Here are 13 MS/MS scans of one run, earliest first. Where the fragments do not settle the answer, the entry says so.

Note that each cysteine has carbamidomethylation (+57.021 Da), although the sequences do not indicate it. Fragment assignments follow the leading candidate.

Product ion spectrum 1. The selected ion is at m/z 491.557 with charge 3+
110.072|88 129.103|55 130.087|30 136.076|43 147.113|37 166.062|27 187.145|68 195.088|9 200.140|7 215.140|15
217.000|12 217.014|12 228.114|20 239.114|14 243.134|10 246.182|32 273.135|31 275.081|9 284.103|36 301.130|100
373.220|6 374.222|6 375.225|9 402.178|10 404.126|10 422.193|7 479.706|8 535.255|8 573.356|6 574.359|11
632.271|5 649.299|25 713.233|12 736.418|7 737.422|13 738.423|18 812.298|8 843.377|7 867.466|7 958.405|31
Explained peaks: 422.19 [y7 2+], 958.41 [y8], 479.71 [y8 2+], 843.38 [b8], 110.07 [imm. H]
Ranked matches:
- QGIDTDVNHASCR	long shot, 20%
- KAVNEYDETM[Oxidation]EK	long shot, 10%
Different peptides fit this precursor.

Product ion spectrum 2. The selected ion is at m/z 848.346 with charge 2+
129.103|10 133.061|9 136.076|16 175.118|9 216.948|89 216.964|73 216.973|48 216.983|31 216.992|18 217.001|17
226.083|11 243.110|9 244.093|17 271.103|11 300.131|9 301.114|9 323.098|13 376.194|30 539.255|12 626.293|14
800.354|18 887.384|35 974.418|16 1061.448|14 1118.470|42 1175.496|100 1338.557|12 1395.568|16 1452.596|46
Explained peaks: none
Ranked matches: unidentified
Some peaks fit a peptide that may have been co-isolated: NQGGYGGSSSSSSYGSGR/2 at m/z 847.85, with 175.12 [y1], 243.11 [b2], 300.13 [b3], 376.19 [y4], 539.26 [y5], 626.29 [y6], 800.35 [y8], 887.38 [y9], 974.42 [y10], 1061.45 [y11], 1118.47 [y12], 1175.50 [y13], 1338.56 [y14], 1395.57 [y15], 1452.60 [y16]

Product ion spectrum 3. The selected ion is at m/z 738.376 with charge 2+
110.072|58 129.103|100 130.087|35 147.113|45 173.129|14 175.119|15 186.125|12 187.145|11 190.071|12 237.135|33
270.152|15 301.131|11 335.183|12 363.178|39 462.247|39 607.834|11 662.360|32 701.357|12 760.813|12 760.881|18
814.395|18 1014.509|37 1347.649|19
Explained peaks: none
Ranked matches: not identified

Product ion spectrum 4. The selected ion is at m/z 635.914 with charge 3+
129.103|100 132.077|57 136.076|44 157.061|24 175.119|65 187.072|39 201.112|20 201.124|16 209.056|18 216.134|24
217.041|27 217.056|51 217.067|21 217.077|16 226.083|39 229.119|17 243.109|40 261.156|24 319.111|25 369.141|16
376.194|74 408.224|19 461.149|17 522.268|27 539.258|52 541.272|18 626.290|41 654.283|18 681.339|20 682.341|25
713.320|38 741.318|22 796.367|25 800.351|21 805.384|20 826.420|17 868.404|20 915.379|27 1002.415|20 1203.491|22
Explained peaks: none
Ranked matches: no peptide assigned

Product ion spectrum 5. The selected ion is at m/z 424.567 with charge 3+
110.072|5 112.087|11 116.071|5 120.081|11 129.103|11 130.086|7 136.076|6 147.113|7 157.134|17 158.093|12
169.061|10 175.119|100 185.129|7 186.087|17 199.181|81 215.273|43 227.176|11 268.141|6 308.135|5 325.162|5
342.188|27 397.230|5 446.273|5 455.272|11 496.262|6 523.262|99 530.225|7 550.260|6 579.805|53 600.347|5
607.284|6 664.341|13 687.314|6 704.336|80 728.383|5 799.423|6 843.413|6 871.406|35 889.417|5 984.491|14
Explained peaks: none
Ranked matches: not identified

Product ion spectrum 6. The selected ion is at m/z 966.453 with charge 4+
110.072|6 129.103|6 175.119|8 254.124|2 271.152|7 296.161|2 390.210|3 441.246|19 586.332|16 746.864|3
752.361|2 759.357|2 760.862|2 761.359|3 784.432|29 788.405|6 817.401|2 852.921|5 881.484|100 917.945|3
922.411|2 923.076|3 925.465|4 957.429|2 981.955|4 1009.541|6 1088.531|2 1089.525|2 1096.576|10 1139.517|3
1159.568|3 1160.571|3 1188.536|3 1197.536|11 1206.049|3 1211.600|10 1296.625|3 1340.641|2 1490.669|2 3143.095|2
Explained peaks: none
Ranked matches: unknown

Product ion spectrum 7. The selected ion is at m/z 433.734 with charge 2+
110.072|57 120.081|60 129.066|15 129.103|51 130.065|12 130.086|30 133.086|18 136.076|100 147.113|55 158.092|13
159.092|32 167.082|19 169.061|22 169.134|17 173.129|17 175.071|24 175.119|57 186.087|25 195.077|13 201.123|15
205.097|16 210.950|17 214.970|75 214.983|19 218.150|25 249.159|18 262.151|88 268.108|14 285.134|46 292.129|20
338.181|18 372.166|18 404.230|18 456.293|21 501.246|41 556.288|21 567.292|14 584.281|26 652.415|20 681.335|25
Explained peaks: none
Ranked matches: unknown

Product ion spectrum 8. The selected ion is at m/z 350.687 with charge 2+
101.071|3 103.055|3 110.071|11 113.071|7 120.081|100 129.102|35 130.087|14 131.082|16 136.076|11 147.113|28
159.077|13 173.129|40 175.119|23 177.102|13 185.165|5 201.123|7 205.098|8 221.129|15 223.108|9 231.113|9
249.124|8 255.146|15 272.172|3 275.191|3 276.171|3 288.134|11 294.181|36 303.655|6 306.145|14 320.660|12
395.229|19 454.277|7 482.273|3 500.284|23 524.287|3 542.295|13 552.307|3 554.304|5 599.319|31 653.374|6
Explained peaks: none
Ranked matches: no reliable match

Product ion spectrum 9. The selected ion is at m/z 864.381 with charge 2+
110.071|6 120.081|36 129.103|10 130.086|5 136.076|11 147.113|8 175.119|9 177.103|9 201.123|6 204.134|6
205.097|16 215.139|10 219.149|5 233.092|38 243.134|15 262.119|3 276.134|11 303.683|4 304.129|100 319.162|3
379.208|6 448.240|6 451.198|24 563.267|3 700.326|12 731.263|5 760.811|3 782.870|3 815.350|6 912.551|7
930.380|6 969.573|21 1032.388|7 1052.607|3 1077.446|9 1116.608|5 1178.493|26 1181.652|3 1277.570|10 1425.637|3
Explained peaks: none
Ranked matches: unidentified

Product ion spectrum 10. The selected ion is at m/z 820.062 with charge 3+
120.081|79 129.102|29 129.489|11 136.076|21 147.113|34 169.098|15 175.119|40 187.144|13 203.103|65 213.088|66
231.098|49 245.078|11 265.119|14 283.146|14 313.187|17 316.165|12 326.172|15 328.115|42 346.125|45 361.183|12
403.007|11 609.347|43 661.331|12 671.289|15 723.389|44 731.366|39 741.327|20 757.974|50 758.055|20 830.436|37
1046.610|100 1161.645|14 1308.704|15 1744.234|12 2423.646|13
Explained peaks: none
Ranked matches: unknown

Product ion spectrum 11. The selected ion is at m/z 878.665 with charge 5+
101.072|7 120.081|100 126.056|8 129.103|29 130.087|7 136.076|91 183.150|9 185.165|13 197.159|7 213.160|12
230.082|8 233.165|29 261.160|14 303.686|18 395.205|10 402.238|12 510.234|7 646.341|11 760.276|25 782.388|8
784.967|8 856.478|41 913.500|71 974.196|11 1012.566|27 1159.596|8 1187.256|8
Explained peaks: none
Ranked matches: unassigned

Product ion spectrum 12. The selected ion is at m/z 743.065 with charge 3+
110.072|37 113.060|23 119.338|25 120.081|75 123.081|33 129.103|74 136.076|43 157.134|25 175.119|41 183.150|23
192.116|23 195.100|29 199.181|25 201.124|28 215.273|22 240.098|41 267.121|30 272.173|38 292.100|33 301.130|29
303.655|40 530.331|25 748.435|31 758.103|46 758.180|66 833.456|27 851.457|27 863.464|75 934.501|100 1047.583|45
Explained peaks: none
Ranked matches: not identified

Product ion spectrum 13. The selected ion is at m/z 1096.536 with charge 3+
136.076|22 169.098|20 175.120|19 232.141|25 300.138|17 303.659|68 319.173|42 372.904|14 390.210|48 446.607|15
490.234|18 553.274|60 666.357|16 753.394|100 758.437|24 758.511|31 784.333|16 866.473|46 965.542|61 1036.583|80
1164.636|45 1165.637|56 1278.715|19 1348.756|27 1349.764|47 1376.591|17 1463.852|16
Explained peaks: none
Ranked matches: unidentified

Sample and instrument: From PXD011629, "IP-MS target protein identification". Sample conditions: material: SDS-PAGE gel band of immunoprecipitate; treatment: immunoprecipitation with monoclonal antibody; extract: antibody pull-down, in-gel digest. Digestion was done with trypsin. Note that fragmentation was by HCD.